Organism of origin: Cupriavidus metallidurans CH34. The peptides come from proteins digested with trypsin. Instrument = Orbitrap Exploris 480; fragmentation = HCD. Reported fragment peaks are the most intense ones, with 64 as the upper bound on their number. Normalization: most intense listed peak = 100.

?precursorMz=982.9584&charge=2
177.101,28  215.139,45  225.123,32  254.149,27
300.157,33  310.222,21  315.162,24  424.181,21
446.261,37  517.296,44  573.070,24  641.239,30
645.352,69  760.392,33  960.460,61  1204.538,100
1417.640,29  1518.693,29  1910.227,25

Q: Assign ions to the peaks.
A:
446.261,y4
517.296,y5
645.352,y7
760.392,y8
960.460,y10
1204.538,y12
1417.640,y14
1518.693,y15
300.157,b3
225.123,b2-18
215.139,a2

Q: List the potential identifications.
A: {"ELGFTNVDEAEDGAAGLEK": 0.99}

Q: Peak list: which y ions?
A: y4, y5, y7, y8, y10, y12, y14 and y15.